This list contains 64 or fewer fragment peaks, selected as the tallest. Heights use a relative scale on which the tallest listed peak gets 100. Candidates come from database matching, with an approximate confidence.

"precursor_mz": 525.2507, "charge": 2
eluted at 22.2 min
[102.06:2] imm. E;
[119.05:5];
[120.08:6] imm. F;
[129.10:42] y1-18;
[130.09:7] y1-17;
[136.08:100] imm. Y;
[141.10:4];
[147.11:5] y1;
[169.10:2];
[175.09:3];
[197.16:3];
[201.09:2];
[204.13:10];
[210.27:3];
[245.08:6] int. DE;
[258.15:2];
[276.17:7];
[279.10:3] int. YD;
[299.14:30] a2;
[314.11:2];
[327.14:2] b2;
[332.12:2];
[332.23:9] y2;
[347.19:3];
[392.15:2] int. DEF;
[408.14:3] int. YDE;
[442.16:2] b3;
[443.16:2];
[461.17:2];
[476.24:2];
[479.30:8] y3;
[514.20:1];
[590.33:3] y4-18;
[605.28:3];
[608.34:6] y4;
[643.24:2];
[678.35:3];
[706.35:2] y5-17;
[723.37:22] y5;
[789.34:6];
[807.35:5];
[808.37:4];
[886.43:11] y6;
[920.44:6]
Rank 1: YYDEFK[+57.0215]K
Reliability: likely
Precursor neutral mass: 1048.487 Da

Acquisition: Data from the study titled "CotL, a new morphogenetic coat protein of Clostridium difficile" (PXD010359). The sample was sourced from Clostridioides difficile 630. Spore protein pellets in 8 M urea/100 mM NH4HCO3, sonicated, reduced (TCEP), alkylated (iodoacetamide), digested with Lys-C then trypsin, C18 desalted; nLC-1000 coupled to Q Exactive HF, DDA. The sample: strain: 630; material: spores; extract: total spore proteins, urea 8 M. The enzyme used for digestion was trypsin. The instrument in this experiment was Q Exactive HF; ions were fragmented by HCD.